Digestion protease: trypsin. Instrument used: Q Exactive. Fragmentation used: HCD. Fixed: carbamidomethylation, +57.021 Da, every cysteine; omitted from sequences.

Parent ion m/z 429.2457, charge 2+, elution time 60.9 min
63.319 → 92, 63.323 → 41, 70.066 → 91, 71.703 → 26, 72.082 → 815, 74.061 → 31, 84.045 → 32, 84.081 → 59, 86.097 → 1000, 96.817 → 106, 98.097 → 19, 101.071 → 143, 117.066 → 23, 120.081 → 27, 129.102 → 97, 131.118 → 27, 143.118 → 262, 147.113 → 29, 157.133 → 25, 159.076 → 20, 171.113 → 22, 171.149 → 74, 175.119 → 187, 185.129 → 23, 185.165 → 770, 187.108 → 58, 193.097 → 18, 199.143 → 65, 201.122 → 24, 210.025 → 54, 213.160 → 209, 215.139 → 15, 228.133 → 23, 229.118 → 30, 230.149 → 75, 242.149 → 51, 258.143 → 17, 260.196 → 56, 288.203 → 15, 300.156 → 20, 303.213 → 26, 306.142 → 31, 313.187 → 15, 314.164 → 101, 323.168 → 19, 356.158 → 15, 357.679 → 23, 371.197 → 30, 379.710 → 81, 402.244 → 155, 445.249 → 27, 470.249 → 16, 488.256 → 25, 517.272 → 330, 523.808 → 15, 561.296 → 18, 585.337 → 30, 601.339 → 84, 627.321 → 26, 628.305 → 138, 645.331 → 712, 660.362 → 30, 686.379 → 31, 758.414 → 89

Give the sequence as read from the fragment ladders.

The precursor is at m/z 429.2457, its charge is 2+, and its neutral mass is 856.477 Da.

y ladder, starting at 19.018 for water plus a proton, read from the C-terminus:
y1 175.119: +156.101 = R
y2 288.203: +113.084 = L/I
y3 402.244: +114.041 = N
y4 517.272: +115.028 = D
y5 645.331: +128.059 = Q
y6 758.414: +113.083 = L/I
Gap from the last y ion to MH+: 99.07 = V

The matched sequence, VLQDNLR, has a theoretical mass of 856.477 Da. The steps do not tell L from I, so the letters chosen there are not shown by the ladders.

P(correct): 99%
Peak assignments:
  175.119 y1
  288.203 y2
  402.244 y3
  517.272 y4
  645.331 y5
  323.168 y5(2+)
  758.414 y6
  379.710 y6(2+)
  213.160 b2
  627.321 y5-H2O
  628.305 y5-NH3
  314.164 y5-H2O(2+)
  371.197 y6-NH3(2+)
  185.165 a2
  228.133 NL internal
  242.149 LQ internal
  72.082 immonium V
  84.045 immonium Q-NH3
  86.097 immonium L/I
  101.071 immonium Q